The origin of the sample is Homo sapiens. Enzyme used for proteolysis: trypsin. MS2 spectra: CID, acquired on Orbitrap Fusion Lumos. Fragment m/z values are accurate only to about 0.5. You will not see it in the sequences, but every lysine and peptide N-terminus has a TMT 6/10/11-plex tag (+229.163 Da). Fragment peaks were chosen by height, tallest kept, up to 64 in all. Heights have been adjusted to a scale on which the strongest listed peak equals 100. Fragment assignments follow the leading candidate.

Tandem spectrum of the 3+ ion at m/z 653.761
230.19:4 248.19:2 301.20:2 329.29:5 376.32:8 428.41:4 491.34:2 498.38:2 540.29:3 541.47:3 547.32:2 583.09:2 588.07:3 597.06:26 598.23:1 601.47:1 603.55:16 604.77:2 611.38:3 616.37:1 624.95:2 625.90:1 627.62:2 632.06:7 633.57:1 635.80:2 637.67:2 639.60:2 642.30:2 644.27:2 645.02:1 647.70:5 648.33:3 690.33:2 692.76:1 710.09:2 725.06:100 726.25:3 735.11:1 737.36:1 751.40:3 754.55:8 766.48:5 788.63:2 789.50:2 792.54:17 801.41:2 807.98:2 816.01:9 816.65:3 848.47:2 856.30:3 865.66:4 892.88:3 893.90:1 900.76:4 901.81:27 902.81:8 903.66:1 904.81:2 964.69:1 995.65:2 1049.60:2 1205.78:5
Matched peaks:
- 376.32: y1
- 498.38: y4^2
- 1205.78: y6
- 603.55: y6^2
- 710.09: y8^2
- 766.48: y9^2
- 816.01: y10^2
- 329.29: b1
- 428.41: b2
- 541.47: b3
- 754.55: b5
- 964.69: b7
- 792.54: b10^2
Candidate: VVINVPIFKDK, very strong
Modified residues: only the fixed ones; Matched intensity: 24%; Cleavages seen: 6 of 10; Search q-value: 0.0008; Protein match: Glutamate--cysteine ligase catalytic subunit (GCLC, P48506); Observed mass: 1958.261 Da